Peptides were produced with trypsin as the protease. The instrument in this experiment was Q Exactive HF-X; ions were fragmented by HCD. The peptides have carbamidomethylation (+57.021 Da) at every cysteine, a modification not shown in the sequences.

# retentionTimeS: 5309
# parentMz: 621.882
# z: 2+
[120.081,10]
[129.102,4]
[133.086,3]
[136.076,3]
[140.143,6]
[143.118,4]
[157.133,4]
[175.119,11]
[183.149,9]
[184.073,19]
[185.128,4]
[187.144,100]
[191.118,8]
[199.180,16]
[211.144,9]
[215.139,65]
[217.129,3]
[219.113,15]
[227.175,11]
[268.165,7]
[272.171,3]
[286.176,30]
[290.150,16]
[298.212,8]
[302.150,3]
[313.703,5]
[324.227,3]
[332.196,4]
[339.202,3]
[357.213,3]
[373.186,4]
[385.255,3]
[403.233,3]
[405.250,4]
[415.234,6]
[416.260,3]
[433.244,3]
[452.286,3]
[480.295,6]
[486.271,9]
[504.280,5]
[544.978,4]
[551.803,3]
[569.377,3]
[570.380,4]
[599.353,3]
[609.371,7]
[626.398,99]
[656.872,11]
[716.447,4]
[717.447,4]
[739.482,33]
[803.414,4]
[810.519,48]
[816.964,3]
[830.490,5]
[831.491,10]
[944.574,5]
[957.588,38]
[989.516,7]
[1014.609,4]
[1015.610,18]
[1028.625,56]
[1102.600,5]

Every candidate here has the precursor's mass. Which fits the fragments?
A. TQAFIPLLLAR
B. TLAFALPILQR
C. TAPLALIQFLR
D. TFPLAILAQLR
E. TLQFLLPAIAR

Answer: B

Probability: 0.99
Fragment assignments: 120.081 [imm F], 157.133 [int. LA-CO], 175.119 [y1], 183.149 [int. LP-CO], 185.128 [int. LA], 187.144 [a2], 191.118 [int. AF-CO], 211.144 [int. LP], 215.139 [b2], 219.113 [int. AF], 268.165 [b3-H2O], 286.176 [b3], 290.150 [int. AFA], 313.703 [y5++], 324.227 [int. LPI], 332.196 [int. LAF], 403.233 [int. LAFA], 405.250 [a4], 415.234 [b4-H2O], 416.260 [y3], 433.244 [b4], 452.286 [int. PILQ], 486.271 [b5-H2O], 504.280 [b5], 599.353 [b6-H2O], 609.371 [y5-NH3], 626.398 [y5], 739.482 [y6], 810.519 [y7], 957.588 [y8], 1028.625 [y9]
Likely co-fragmented peptide: LIAINFAILPR, charge 2, m/z 620.89; its peaks: 227.175 [b2], 272.171 [y2], 298.212 [b3], 385.255 [y3], 569.377 [y5], 716.447 [y6], 830.490 [y7], 1014.609 [y9]